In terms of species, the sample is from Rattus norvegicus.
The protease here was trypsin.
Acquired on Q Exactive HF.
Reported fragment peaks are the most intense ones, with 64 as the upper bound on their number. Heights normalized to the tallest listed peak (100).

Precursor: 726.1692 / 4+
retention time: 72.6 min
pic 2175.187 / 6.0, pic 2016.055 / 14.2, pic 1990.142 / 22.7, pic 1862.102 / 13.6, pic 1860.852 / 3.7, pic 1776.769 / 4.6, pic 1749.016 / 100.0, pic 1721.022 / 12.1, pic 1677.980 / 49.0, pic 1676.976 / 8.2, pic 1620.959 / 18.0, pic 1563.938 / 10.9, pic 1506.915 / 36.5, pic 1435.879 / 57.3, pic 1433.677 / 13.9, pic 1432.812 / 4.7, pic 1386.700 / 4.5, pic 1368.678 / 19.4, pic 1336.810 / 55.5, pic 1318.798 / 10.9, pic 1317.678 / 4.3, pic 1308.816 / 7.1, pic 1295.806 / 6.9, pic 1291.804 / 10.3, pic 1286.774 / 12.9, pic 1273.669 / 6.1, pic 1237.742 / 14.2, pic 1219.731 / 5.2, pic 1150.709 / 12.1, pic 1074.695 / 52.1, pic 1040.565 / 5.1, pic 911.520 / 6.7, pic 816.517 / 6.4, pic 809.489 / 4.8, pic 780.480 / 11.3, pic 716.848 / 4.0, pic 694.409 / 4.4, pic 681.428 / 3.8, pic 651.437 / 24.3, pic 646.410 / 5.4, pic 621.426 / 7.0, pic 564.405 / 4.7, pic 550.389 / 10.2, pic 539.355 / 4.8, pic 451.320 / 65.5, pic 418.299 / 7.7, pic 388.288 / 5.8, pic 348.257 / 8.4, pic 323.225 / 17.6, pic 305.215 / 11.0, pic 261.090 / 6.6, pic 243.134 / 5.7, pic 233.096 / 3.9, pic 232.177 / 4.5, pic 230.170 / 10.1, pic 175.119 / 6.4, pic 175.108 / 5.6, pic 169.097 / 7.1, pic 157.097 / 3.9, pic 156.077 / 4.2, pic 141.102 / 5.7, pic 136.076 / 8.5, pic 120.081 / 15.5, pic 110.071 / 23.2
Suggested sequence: [+304.2071]-AIK[+304.2071]NDSVVAGGGAIEMELSK[+304.2071] (0.98)
Mods: a TMTpro tag on the N-terminus, a TMTpro tag on K3 and a TMTpro tag on K20
Theoretical neutral mass: 2900.6463 Da
Error: +0.5 ppm
Intensity explained: 59%
Bonds covered: 14 of 19
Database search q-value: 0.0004
Protein: T-complex protein 1 subunit eta (Cct7, A0A8I6AR12)
Taxon: Rattus norvegicus
Stretches of unproven order: A1-D5, L18-S19
Fragment assignments: 233.096 internal EM-CO, 243.134 internal IE, 261.090 internal EM, 305.215 intact tag, 348.257 a1, 451.320 y1, 651.437 y3, 780.480 y4, 911.520 y5, 1040.565 y6, 1150.709 b5, 1219.731 b6-H2O, 1237.742 b6, 1308.816 a7, 1318.798 b7-H2O, 1336.810 b7, 1435.879 b8, 1506.915 b9, 1563.938 b10, 1620.959 b11, 1677.980 b12, 1721.022 a13, 1749.016 b13, 1862.102 b14